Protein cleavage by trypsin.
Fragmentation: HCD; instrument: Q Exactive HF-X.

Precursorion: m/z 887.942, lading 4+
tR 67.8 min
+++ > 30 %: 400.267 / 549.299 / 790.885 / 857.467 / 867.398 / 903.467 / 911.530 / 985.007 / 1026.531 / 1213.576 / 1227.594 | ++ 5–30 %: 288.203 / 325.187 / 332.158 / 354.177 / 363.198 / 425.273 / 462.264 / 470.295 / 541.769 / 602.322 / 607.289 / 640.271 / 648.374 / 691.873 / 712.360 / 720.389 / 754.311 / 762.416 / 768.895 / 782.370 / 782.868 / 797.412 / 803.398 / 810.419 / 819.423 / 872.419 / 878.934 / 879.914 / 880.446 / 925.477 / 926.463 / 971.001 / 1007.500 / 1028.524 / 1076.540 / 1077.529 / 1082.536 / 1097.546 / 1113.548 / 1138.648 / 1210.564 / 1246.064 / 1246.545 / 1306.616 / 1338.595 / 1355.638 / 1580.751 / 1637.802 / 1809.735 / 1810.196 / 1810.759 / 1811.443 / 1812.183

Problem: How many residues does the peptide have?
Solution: The peptide is 31 residues long.

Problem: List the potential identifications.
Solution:
  VNPSDRYHLMPIITPAYPQQNSTYNVSVSTR [99%]

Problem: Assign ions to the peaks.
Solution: 363.20 y3 | 462.26 y4 | 549.30 y5 | 648.37 y6 | 762.42 y7 | 925.48 y8 | 1026.53 y9 | 1113.55 y10 | 1227.59 y11 | 1355.64 y12 | 1580.75 y14 | 790.89 y14^2 | 872.42 y15^2 | 1082.54 b9 | 541.77 b9^2 | 1213.58 b10 | 607.29 b10^2 | 712.36 b12^2 | 768.90 b13^2 | 819.42 b14^2 | 903.47 b16^2 | 985.01 b17^2 | 1097.55 b19^2 | 1210.56 y11-NH3 | 782.37 y14-NH3^2 | 810.42 b14-H2O^2 | 332.16 PAY internal | 354.18 PQQ internal | 425.27 PIIT internal | 782.87 y14-NH3^2 isotope

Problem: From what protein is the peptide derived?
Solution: Poly(A) polymerase alpha (PAPOLA, P51003), residues 304 to 334.